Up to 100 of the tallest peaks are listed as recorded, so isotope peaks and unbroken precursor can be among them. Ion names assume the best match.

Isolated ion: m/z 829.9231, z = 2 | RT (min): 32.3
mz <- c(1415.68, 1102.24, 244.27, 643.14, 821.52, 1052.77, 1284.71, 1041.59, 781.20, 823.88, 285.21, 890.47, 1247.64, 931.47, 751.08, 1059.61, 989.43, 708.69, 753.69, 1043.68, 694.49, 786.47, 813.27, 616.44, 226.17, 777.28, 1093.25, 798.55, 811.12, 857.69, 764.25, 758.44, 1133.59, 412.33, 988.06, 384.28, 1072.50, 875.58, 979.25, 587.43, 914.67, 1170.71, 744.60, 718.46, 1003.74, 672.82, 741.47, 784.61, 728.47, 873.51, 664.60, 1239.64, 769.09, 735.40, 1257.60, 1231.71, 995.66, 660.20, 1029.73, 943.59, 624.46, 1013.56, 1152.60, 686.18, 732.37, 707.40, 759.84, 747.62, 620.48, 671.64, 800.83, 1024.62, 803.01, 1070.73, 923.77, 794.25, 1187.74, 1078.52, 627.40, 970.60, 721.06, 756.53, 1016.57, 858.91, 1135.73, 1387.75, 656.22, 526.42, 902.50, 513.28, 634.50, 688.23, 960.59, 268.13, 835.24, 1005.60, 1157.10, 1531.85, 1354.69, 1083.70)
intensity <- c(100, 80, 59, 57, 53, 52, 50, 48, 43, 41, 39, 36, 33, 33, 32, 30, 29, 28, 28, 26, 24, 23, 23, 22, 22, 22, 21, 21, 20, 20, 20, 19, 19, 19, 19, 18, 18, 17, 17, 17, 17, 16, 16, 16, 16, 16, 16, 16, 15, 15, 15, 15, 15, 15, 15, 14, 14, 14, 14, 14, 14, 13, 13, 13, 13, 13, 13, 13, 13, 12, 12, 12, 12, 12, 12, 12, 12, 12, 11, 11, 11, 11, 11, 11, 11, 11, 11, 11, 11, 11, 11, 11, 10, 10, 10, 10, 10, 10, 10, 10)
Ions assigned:
226.17  y2-18
244.27  y2
412.33  y4
526.42  y5
643.14  y11^2+
707.40  y12^2+
728.47  b7
751.08  y13^2+
786.47  y14^2+
875.58  b8
931.47  y8
1059.61  y9
1133.59  b10
1187.74  y10
1247.64  b11
1284.71  y11
1387.75  a13
1415.68  b13
Possible peptides: {"SASEPKKFEENPAPK": "99%"}
Calculated monoisotopic mass: 1657.8312 Da | Error: +0.3 ppm | Explained intensity: 27% | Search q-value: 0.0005 | Protein match: Eukaryotic translation initiation factor 4B (EIF4B, A0A6J0SHE3) | Protein positions: 585-599 | Observed mass: 1657.832 Da | Residues the ladder does not order: P12-A13, P14-K15

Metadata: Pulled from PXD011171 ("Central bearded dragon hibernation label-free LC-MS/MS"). The sample was taken from Pogona vitticeps. enzyme=trypsin. Measured on Orbitrap Fusion Lumos. Fragment tolerance: 0.5 m/z.